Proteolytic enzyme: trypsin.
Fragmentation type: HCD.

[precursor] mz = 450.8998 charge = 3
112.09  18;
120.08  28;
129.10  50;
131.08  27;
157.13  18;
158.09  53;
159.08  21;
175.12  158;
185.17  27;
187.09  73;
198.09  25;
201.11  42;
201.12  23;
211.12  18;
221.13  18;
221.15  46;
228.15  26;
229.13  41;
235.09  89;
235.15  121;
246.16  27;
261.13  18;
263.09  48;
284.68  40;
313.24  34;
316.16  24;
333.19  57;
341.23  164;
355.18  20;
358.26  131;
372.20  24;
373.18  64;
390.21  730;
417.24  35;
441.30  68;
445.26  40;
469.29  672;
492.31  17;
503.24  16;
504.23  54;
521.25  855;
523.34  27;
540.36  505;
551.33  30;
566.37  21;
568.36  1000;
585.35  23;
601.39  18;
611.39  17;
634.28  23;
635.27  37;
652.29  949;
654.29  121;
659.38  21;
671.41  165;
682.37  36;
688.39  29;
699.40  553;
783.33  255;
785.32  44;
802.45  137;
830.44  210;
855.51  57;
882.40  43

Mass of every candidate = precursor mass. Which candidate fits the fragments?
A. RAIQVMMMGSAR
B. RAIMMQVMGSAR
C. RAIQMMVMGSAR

Answer: A
b and y ion matches: 17 for A, 9 for B and 12 for C.

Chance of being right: 99%
Explained peaks:
568.36 b5
652.29 y6
521.25 y5
390.21 y4
469.29 b4
699.40 b6
540.36 a5
783.33 y7
830.44 b7
671.41 a6
341.23 b3
175.12 y1
802.45 a7
235.15 b4++
235.09 internal-MM-CO
441.30 a4
373.18 y4-NH3
333.19 y3
504.23 y5-NH3
158.09 y1-NH3
263.09 internal-MM
882.40 y8
229.13 y2-NH3
284.68 b5++
635.27 y6-NH3
682.37 b6-NH3
313.24 a3
551.33 b5-NH3
131.08 internal-SA-CO
246.16 y2
228.15 b2
372.20 y4-H2O
316.16 y3-NH3
634.28 y6-H2O
159.08 internal-SA
261.13 y5++
112.09 imm R-NH3
211.12 b2-NH3
503.24 y5-H2O